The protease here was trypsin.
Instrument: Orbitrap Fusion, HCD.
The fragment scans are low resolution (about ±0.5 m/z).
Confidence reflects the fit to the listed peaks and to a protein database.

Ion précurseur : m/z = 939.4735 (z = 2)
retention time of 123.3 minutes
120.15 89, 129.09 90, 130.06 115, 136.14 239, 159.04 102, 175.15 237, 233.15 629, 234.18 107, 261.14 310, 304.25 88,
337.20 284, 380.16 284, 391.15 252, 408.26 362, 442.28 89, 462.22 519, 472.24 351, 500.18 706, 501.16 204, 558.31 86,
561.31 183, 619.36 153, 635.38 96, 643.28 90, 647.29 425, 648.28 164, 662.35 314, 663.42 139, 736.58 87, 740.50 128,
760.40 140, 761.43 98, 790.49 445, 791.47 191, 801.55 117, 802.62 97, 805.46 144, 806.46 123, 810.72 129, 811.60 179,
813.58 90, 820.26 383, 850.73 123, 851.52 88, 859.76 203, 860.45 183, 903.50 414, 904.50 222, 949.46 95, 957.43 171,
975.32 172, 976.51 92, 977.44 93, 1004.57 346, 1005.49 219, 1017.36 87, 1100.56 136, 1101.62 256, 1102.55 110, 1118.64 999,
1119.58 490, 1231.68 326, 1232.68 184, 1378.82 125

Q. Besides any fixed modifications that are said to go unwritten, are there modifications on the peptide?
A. Yes. To report: cyclisation to pyroglutamate on the N-terminus.

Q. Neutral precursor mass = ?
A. 1876.932 Da, obtained as 2 × (m/z − 1.00728).

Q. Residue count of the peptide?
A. Residues: 16.

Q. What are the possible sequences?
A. (pyro)-QQPYFLNTLQTVASER
Match confidence: 99%

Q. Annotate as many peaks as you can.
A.
* 120.15 = F immonium
* 136.14 = Y immonium
* 175.15 = y1
* 304.25 = y2
* 337.20 = b3
* 391.15 = y3
* 462.22 = y4
* 472.24 = a4
* 500.18 = b4
* 501.16 = b4 M+1
* 561.31 = y5
* 619.36 = a5
* 647.29 = b5
* 648.28 = b5 M+1
* 662.35 = y6
* 663.42 = y6 M+1
* 760.40 = b6
* 790.49 = y7
* 791.47 = y7 M+1
* 820.26 = y14++
* 903.50 = y8
* 904.50 = y8 M+1
* 957.43 = b8-H2O
* 1004.57 = y9
* 1005.49 = y9 M+1
* 1100.56 = y10-H2O
* 1118.64 = y10
* 1119.58 = y10 M+1
* 1231.68 = y11
* 1232.68 = y11 M+1
* 1378.82 = y12

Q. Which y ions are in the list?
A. y1, y2, y3, y4, y5, y6, y7, y8, y9, y10, y11, y12 and y14.

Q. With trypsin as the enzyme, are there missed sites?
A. None.